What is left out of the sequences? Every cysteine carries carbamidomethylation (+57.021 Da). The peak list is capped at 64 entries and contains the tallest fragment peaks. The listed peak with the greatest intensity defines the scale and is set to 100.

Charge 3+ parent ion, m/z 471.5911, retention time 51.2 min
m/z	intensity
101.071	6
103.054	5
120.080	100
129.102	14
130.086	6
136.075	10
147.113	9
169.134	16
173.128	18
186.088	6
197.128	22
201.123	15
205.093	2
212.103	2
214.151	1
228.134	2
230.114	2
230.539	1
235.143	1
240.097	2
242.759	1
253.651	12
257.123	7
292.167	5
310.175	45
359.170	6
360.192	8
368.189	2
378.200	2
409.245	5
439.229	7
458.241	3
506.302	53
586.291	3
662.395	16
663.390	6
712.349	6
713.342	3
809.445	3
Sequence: TVQGAFFGVPVYK (0.99)
Modifications: none; Molecular formula: C69H101N15O17; Calculated mass: 1411.7500 Da; Precursor error: +1.0 ppm; Matched intensity: 90%; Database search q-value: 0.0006; Protein match: Pregnancy zone protein (Pzp, Q61838); Protein positions: 625-637; Taxon: Mus musculus; Measured neutral mass: 1411.751 Da; Residues the ladder does not order: T1-V2, Q3-F6, G8-V9
Interpreted peaks:
mz,ion
101.071,immonium Q
120.080,immonium F
129.102,y1-H2O
130.086,y1-NH3
136.075,immonium Y
147.113,y1
169.134,int. VP-CO
173.128,a2
186.088,int. QG
197.128,int. VP
201.123,b2
228.134,int. VQ
253.651,y4++
257.123,int. QGA
292.167,y2-H2O
310.175,y2
360.192,int. PVY
368.189,b4-H2O
409.245,y3
439.229,b5-H2O
506.302,y4
586.291,b6-H2O
662.395,y6
809.445,y7

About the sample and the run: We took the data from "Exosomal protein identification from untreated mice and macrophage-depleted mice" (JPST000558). The sample material stems from Mus musculus. Exosomes isolated from mouse plasma; proteomic LC-MS/MS on a Q Exactive. Experimental condition: material: plasma-derived exosomes; treatment: macrophage depletion. Enzyme: trypsin. Spectrometer: Q Exactive.